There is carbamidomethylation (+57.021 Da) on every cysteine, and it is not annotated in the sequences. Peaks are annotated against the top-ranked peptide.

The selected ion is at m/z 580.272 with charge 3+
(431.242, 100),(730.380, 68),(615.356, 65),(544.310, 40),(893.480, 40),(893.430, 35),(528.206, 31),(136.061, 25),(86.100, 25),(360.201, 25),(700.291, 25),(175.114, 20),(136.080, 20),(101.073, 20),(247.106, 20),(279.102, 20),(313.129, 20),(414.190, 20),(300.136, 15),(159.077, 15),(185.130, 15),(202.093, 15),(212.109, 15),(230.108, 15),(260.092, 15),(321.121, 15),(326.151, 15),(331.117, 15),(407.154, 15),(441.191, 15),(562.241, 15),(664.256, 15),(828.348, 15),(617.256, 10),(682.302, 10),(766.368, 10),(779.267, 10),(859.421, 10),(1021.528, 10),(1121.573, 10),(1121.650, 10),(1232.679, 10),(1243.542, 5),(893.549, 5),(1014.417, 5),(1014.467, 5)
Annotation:
175.114  y1
360.201  y3
431.242  y4
544.310  y5
615.356  y6
730.380  y7
893.430  y8
1021.528  y9
159.077  b2
331.117  b4
617.256  b8
528.206  b7-H2O
700.291  b9-H2O
828.348  b10-H2O
185.130  int AL
260.092  int SGD
279.102  int YD
407.154  int QYD
101.073  imm Q
Assignment: ASGDSAGATQYDALANAR, 0.99
Modified residues: none
Calculated mass: 1737.7918 Da
Intensity explained: 59%
Bond coverage: 11 of 17
Residues the ladder does not order: A1-S2, G3-D4, S5-A8, N16-A17

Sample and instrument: The sample was digested using trypsin.